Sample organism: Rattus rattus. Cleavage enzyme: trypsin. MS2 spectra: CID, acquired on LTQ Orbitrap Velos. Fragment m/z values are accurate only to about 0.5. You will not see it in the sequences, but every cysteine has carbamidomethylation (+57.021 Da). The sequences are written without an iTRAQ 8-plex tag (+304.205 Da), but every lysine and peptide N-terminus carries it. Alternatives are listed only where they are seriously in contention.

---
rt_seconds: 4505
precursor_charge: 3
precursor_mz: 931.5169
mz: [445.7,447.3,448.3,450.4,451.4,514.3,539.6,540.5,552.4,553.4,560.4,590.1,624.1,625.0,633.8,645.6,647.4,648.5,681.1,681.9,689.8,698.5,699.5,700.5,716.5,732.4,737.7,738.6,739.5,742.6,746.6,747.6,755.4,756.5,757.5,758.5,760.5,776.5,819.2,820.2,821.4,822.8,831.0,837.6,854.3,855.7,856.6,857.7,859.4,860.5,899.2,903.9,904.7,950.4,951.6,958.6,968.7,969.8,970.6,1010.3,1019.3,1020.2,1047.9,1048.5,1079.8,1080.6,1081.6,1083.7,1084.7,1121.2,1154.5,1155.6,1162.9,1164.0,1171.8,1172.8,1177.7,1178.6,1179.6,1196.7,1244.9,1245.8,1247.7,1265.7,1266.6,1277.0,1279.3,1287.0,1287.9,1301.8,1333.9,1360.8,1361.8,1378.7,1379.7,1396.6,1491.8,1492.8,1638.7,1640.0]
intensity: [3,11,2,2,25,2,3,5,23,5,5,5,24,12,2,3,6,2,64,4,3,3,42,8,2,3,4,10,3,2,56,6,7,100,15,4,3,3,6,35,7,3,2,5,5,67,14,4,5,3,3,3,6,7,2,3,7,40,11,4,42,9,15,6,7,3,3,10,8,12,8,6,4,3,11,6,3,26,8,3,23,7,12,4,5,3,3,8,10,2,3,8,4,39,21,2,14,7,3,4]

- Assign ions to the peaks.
  y1 451.4 | y2 552.4 | y3 699.5 | y4 756.5 | y6 968.7 | y7 1083.7 | y9 1301.8 | b7 1178.6 | b8 1265.7 | b9 1378.7 | b10 1491.8 | b10^2 746.6 | b11^2 820.2 | b14^2 969.8 | b15^2 1019.3 | b16^2 1047.9 | b17^2 1121.2 | b18^2 1171.8 | b8-H2O 1247.7 | b9-H2O^2 681.1 | b12^2 or y5 855.7 | y2 isotope 553.4 | y3 isotope 700.5 | y4 isotope 757.5 | y7 isotope 1084.7 | b7 isotope 1179.6 | b9 isotope 1379.7 | b10 isotope 1492.8

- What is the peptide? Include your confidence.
  1) M(ox)QQIEEVSILFADIVGFTK [99%]